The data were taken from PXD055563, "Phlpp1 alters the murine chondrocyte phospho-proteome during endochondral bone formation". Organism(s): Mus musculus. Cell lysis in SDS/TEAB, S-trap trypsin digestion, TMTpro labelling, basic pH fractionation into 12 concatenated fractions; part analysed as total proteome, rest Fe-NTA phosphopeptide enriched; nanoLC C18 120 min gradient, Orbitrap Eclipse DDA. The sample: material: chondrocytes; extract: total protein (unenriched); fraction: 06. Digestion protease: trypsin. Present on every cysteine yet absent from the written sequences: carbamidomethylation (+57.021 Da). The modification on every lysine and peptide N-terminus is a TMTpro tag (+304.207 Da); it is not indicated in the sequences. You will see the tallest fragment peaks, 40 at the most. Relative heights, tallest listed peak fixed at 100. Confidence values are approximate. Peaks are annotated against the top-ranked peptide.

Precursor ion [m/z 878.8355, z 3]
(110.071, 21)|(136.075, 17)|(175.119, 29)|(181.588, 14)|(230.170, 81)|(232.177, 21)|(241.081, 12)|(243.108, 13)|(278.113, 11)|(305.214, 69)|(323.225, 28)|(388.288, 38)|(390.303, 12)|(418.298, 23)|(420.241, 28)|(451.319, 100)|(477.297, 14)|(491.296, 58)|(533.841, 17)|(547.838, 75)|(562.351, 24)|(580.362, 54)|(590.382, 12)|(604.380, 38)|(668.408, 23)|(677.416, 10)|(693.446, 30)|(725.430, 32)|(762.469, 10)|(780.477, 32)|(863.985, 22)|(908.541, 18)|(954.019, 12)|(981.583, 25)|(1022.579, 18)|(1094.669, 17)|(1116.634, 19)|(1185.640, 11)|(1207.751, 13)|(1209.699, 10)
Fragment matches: 451.319 -> y1 +K; 580.362 -> y2 +E; 693.446 -> y3 +L; 780.477 -> y4 +S; 908.541 -> y5 +Q; 1022.579 -> y6 +N; 1185.640 -> y7 +Y; 420.241 -> b1 +D; 981.583 -> b3 +KE; 491.296 -> b3(2+); 1094.669 -> b4 +I; 547.838 -> b4(2+); 1207.751 -> b5 +L; 604.380 -> b5(2+); 668.408 -> b6(2+) +Q; 725.430 -> b7(2+) +N; 863.985 -> b9(2+) +YN; 562.351 -> y2-18; 762.469 -> y4-18; 243.108 -> internal-QN; 278.113 -> internal-NY; 136.075 -> immonium Y; 305.214 -> tag ion
Potential peptides: {"DKEILQNYNQSLEK": "99%"}
Mods: only the fixed ones
Chemical formula: C98[13C]21H195N23[15N]6O36
Calculated monoisotopic mass: 2633.4846 Da
Precursor error: +0.0 ppm
Explained intensity: 66%
Bonds covered: 12 of 13
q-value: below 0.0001
Protein match: Superkiller complex protein 3 (Skic3, F8VPK0)
Protein's organism: Mus musculus
Precursor neutral mass: 2633.485 Da
Order not shown by the fragments: K2-E3